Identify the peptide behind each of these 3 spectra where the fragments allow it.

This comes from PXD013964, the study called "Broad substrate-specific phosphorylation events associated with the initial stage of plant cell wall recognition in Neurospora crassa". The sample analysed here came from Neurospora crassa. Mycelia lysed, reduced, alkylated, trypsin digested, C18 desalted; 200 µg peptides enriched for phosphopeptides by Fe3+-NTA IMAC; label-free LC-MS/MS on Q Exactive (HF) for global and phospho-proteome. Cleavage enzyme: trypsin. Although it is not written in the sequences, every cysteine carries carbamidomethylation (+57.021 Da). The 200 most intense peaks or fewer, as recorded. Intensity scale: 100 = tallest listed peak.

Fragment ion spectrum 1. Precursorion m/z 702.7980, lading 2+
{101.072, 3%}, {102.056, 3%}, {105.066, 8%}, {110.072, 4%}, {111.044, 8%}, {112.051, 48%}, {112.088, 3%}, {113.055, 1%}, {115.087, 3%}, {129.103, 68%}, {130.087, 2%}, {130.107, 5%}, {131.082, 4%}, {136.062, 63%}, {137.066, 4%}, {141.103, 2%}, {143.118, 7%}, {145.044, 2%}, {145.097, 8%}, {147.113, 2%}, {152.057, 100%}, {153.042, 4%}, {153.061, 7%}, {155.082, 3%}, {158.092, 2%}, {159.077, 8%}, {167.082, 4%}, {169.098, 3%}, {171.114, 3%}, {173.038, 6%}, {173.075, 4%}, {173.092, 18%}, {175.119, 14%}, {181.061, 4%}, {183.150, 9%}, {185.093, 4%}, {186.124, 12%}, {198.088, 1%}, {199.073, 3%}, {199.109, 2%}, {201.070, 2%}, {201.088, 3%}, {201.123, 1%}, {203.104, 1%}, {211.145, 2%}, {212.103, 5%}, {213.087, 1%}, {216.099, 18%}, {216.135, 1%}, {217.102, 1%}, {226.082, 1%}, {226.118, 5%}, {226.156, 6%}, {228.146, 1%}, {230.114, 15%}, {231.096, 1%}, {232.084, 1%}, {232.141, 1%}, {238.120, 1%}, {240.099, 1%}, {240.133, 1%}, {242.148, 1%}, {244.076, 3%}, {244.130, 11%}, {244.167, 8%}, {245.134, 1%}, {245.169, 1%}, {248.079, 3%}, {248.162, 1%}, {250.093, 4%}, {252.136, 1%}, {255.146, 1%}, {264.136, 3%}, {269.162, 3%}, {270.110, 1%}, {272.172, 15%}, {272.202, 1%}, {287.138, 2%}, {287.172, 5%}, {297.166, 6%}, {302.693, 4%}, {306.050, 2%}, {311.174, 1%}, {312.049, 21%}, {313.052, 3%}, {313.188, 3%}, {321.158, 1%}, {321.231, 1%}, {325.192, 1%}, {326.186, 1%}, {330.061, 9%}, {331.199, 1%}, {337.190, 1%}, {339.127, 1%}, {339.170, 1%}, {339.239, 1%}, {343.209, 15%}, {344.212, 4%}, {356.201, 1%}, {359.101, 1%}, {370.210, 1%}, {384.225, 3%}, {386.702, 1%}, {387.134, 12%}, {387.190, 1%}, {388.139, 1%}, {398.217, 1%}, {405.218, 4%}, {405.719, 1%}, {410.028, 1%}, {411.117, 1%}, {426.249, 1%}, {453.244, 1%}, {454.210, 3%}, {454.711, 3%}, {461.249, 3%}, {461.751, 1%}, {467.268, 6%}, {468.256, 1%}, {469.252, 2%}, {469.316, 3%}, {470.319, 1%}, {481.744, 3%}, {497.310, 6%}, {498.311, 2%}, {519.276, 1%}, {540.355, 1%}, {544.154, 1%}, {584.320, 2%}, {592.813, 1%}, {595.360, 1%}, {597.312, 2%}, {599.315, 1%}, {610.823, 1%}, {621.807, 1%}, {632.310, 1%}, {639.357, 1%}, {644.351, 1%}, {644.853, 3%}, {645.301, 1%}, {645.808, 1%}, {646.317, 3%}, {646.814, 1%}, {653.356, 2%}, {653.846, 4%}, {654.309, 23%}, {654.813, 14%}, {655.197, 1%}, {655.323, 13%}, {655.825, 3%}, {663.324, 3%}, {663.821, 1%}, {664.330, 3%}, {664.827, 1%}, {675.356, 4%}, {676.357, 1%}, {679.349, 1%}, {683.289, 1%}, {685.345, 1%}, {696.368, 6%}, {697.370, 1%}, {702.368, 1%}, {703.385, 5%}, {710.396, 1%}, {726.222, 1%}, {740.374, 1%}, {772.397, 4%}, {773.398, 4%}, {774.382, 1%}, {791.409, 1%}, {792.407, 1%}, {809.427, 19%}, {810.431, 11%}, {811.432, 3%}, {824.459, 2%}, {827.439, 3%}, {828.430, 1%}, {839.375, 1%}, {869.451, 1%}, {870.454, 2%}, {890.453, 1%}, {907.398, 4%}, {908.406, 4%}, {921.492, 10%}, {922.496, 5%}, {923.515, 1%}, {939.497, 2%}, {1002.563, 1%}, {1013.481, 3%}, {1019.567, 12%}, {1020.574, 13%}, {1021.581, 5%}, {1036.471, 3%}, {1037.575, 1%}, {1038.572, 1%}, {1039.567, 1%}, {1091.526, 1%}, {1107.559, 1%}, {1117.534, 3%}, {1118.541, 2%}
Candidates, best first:
1. TNMS[Phospho]TNGVTSSPK via the M+1 peak [20%]
2. TNMST[Phospho]NGVTSSPK via the M+1 peak [5%]
3. anything else [75%]
Same sequence; the site is what is uncertain.
Labelled peaks (first sequence): y1 at 147.113, y2 at 244.167, y3 at 331.199, y5 at 519.276, y7 at 675.356, y9 at 890.453, b2 at 216.099, y1-H2O at 129.103, y1-NH3 at 130.087, y2-H2O at 226.156, y3-H2O at 313.188, y8-NH3 at 772.397, y8-NH3^2+ at 386.702, b2-H2O at 198.088, b2-NH3 at 199.073, y1-H2O M+1 at 130.107, b2 M+1 at 217.102, y2 M+1 at 245.169, y7 M+1 at 676.357, y8-NH3 M+1 at 773.398

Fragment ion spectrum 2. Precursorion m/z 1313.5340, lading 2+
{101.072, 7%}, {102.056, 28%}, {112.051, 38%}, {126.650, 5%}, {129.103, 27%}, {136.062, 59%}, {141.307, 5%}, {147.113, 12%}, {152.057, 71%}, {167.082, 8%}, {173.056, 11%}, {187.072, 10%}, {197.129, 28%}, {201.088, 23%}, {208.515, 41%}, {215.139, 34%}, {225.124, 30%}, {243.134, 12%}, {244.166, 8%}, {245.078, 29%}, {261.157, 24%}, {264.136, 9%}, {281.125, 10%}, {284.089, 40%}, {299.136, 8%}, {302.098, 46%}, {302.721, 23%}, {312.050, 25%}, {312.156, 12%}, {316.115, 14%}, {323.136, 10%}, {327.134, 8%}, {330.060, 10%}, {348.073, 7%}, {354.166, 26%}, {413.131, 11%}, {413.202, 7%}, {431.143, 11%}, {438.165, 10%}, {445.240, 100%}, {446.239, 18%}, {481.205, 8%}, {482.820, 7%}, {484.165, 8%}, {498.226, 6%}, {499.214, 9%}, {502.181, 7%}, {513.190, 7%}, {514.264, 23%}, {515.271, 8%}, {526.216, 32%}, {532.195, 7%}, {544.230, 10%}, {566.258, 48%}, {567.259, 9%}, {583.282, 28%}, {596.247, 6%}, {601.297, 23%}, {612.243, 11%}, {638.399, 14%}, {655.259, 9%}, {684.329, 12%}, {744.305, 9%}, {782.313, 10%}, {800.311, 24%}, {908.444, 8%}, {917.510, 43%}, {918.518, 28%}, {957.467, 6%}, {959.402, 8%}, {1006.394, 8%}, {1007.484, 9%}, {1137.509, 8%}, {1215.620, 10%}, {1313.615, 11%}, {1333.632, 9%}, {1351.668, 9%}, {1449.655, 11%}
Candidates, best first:
1. ELEGDEAGTGT[Phospho]PVDTSSVTSS[Phospho]PSNK via the M+1 peak [25%]
2. ELEGDEAGTGTPVDTS[Phospho]SVTSS[Phospho]PSNK via the M+1 peak [25%]
3. ELEGDEAGTGTPVDT[Phospho]SSVTSS[Phospho]PSNK via the M+1 peak [20%]
4. ELEGDEAGTGTPVDTSS[Phospho]VTSS[Phospho]PSNK via the M+1 peak [15%]
5. anything else [15%]
Same sequence; the site is what is uncertain.
Labelled peaks (first sequence): y1 at 147.113, y2 at 261.157, y4 at 445.240, y5 at 612.243, y7 at 800.311, b2 at 243.134, b5 at 544.230, b7 at 744.305, b10 at 959.402, y1-H2O at 129.103, y5-H3PO4 at 514.264, y6-H3PO4 at 601.297, y7-H2O at 782.313, b2-H2O at 225.124, b3-H2O at 354.166, b5-H2O at 526.216, b6-H2O at 655.259, a1 at 102.056, a2 at 215.139, internal PSN-H2O at 281.125, internal EGD-H2O at 284.089, internal PSN at 299.136, internal EGD at 302.098, internal PVD at 312.156, internal DEA at 316.115, internal PVDT at 413.202, internal EGDE at 431.143, y4 M+1 at 446.239, y5-H3PO4 M+1 at 515.271

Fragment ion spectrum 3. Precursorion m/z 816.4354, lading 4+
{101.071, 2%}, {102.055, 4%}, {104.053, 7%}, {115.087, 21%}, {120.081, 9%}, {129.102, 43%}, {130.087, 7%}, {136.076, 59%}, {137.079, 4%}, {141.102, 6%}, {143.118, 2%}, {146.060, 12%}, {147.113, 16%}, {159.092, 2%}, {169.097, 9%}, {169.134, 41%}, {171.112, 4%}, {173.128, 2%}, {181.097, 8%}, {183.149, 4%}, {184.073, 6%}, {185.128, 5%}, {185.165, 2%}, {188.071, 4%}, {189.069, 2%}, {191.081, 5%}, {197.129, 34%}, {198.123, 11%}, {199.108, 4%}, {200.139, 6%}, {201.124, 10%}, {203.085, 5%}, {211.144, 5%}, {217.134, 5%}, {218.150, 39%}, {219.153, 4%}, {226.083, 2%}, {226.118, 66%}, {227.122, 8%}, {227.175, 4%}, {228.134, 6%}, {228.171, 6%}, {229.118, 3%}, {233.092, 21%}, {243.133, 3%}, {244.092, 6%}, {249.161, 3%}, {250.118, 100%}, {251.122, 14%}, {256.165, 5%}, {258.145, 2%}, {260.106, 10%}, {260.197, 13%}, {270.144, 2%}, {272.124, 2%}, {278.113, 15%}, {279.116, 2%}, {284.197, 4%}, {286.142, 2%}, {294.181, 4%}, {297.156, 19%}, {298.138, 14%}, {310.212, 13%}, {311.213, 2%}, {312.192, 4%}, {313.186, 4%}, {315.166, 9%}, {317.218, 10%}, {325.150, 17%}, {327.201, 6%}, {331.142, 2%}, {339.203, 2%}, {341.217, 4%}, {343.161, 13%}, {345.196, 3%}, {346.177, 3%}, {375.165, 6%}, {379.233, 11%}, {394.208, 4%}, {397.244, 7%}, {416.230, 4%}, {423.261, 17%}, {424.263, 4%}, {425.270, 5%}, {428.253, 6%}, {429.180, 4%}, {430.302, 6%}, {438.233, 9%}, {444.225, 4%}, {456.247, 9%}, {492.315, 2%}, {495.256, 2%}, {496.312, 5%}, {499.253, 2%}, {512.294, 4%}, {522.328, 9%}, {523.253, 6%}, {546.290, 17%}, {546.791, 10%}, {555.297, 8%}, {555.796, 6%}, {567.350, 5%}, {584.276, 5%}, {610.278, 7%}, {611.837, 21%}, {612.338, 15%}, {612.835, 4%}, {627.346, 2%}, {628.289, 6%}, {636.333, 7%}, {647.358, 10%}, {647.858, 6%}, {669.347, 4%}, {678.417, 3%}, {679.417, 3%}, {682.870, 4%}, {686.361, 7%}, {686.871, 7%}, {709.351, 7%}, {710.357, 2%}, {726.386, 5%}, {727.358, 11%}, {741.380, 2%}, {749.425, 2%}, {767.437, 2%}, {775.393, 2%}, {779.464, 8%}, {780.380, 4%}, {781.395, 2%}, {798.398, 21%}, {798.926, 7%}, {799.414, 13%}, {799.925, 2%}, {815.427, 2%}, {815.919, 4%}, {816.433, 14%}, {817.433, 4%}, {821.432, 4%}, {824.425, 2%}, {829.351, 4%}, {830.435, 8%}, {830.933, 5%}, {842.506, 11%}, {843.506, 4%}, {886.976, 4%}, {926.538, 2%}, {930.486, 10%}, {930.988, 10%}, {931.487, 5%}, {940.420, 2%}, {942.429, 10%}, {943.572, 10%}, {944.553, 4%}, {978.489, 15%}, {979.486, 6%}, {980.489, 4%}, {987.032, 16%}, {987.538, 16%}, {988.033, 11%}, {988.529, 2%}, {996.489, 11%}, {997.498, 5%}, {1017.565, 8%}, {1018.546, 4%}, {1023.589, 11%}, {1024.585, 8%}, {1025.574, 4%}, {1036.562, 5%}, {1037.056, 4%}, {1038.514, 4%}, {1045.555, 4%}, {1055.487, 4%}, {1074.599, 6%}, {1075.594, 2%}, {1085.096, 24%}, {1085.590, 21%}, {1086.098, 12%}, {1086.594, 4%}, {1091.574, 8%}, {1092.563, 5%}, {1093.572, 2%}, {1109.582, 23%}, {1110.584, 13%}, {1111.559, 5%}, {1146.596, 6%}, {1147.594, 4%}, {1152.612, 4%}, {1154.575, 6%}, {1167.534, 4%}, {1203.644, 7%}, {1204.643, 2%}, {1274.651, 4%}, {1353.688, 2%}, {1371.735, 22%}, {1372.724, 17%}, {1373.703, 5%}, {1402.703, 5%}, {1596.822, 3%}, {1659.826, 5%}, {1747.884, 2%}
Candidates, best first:
1. EGGVLGDVAPTILAAMGLPQPAEMTGQNLLVKA via the M+1 peak [85%]
2. EGGVLGDVAPTILAAMGLPQ[Deamidated]PAEMTGQNLLVKA [10%]
A deamidated peptide is hard to tell from a heavier isotope of the unmodified one.
Calculated mass: 3260.7149 Da
Labelled peaks (first sequence): y2 at 218.150, y3 at 317.218, y4 at 430.302, y8 at 842.506, y9 at 943.572, y10 at 1074.599, y11 at 1203.644, y12 at 1274.651, y13 at 1371.735, y13^2+ at 686.361, y15 at 1596.822, y15^2+ at 798.926, b3 at 244.092, b4 at 343.161, b5 at 456.247, b7 at 628.289, b8 at 727.358, b9 at 798.398, b11 at 996.489, b12 at 1109.582, y2-H2O at 200.139, y2-NH3 at 201.124, y9-NH3 at 926.538, y14-H2O^2+ at 741.380, b3-H2O at 226.083, b4-H2O at 325.150, b5-H2O at 438.233, b6-H2O at 495.256, b7-H2O at 610.278, b8-H2O at 709.351, b9-H2O at 780.380, b11-H2O at 978.489, b12-H2O at 1091.574, a1 at 102.055, a4 at 315.166, a5 at 428.253, internal LAA at 256.165, internal AMG at 260.106, internal APT at 270.144, internal GDV at 272.124, internal LGD at 286.142, internal PTI-H2O at 294.181, internal QPA at 297.156, internal PAE at 298.138, internal PTI at 312.192, internal GGVL at 327.201, internal AAMG at 331.142, internal LPQ at 339.203, internal NLL at 341.217, internal PQPA at 394.208, internal PAEM at 429.180, internal PTILA at 496.312, internal PQPAE at 523.253, internal PTILAA at 567.350, imm. Q at 101.071, imm. M at 104.053, y2 M+1 at 219.153, b8-H2O M+1 at 710.357, y8 M+1 at 843.506, b11-H2O M+1 at 979.486, b11-H2O M+2 at 980.489, b11 M+1 at 997.498, y10 M+1 at 1075.594, b12 M+1 at 1110.584, y11 M+1 at 1204.643